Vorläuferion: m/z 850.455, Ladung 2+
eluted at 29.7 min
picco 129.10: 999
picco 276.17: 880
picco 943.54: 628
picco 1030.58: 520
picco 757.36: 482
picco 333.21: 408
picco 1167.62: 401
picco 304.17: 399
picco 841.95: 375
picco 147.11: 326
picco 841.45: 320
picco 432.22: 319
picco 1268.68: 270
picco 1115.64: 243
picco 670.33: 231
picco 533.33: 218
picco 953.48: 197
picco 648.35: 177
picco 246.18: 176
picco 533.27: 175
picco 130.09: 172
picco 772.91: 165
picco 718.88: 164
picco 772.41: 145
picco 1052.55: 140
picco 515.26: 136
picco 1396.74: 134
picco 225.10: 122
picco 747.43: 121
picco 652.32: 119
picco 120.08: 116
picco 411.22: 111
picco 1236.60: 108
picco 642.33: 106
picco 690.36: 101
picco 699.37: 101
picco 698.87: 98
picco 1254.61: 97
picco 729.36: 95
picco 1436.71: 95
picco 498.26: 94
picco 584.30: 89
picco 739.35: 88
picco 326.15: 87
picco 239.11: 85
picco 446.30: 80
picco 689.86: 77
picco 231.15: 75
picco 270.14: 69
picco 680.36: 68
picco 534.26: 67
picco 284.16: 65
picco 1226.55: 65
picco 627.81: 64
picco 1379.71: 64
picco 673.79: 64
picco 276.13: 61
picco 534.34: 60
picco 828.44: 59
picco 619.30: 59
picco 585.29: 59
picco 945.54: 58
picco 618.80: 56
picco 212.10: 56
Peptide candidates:
1. [Carbamidomethyl]-VFQTHSPVVDSISVK [likely, 75%]
Neutral mass: 1698.895 Da
Annotation:
mz,ion
120.08,F immonium
129.10,a1+
130.09,y1-NH3+
147.11,y1+
225.10,internal HS
239.11,internal TH
246.18,y2+
276.13,internal FQ
276.17,a2+
284.16,internal SPV
304.17,b2+
326.15,internal THS
333.21,y3+
411.22,internal PVVD
432.22,b3+
446.30,y4+
498.26,internal PVVDS
515.26,b4-H2O+
533.27,b4+
533.33,y5+
618.80,b11-H2O++
619.30,b11-H2O++ isotope
627.81,b11++
642.33,a5+
648.35,y6+
652.32,b5-H2O+
670.33,b5+
689.86,y13-H2O++
690.36,y13-NH3++
698.87,y13++
699.37,y13++ isotope
729.36,a6+
739.35,b6-H2O+
747.43,y7+
757.36,b6+
772.41,y14++
772.91,y14++ isotope
841.45,parent-H2O++
841.95,parent-H2O++ isotope
943.54,y9+
953.48,b8+
1030.58,y10+
1052.55,b9+
1236.60,b11-H2O+
1254.61,b11+
1268.68,y12+
1379.71,y13-NH3+
1396.74,y13+
1436.71,b13-H2O+

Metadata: Conditions of this sample: method: data-dependent acquisition. Digestion of the proteins employed trypsin. How were the ions fragmented? By HCD.